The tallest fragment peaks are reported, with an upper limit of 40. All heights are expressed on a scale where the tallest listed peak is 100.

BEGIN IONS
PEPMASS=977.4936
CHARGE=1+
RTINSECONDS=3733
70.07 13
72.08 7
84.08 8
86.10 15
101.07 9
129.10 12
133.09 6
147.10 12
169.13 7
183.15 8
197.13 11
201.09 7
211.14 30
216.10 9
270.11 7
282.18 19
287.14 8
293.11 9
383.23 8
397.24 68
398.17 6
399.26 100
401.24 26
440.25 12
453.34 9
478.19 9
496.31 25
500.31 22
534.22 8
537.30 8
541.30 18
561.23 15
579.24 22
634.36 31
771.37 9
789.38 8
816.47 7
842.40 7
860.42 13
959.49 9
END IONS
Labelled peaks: 399.26 [y4], 500.31 [y5], 293.11 [b2], 478.19 [b4], 579.24 [b5], 789.38 [b7], 860.42 [b8], 561.23 [b5-H2O], 771.37 [b7-H2O], 842.40 [b8-H2O], 959.49 [precursor-H2O], 183.15 [PL-CO internal], 211.14 [PL internal], 282.18 [PLA internal], 287.14 [GQT internal], 383.23 [TPLA internal], 440.25 [QTPL internal], 70.07 [immonium P], 72.08 [immonium V], 86.10 [immonium L/I], 101.07 [immonium Q]
Rank 1: YEGQTPLAV
Estimated confidence: 0.99
Precursor mass error: -0.2 ppm | Explained intensity: 55% | Bonds covered: 5 of 8 | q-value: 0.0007 | Protein match: Ankyrin repeat and SOCS box protein 7 (ASB7, Q9H672) | Organism: Homo sapiens | Neutral mass: 976.486 Da | Order not fixed by the main ion series: Y1-E2, G3-Q4, P6-L7

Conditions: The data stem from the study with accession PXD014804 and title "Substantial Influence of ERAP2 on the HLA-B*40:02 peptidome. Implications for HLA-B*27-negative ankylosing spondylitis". The biological source of the sample is Homo sapiens. Sample details: strain: HMy2.C1R transfected with HLA-B*40:02; material: B lymphoblastoid cells; extract: HLA class I-bound peptides (W6/32 immunoaffinity, acid elution). Digestion: none; peptides measured without protease treatment. MS2 spectra: HCD, acquired on Q Exactive.